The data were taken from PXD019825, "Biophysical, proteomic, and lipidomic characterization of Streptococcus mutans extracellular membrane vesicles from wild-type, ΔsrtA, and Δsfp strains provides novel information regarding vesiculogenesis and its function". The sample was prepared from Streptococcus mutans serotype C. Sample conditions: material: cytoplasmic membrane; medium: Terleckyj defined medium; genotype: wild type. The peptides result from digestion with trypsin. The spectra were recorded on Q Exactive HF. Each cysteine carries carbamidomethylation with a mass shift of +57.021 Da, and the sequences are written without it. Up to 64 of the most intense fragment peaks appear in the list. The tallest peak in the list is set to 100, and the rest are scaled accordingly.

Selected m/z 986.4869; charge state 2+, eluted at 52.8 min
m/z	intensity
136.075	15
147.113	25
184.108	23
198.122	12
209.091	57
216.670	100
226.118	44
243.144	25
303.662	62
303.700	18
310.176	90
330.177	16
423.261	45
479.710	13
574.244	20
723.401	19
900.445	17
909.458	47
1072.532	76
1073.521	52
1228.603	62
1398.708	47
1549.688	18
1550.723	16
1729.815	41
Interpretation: NKSEDGLGVYGEGSGVIYK (firm, 99%)
Modified residues: none
Chemical formula: C86H134N22O31
Theoretical neutral mass: 1970.9585 Da
Precursor error: +0.4 ppm
Matched intensity: 63%
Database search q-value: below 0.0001
Source protein: Trypsin-like peptidase domain-containing protein (IGS65_007600, A0AAX1K1I7)
Position in protein: 96-114
Taxon: Streptococcus mutans
Observed mass: 1970.959 Da
Order not fixed by the main ion series: N1-K2, E4-D5, G6-L7, G8-V9, G11-E12, G13-V16
Ions assigned: 136.075: imm(Y), 147.113: y1, 226.118: b2-NH3, 243.144: b2, 310.176: y2, 330.177: b3, 423.261: y3, 574.244: b5, 723.401: y7, 900.445: b9, 909.458: y9, 1072.532: y10, 1228.603: y12, 1398.708: y14, 1549.688: b16, 1729.815: y17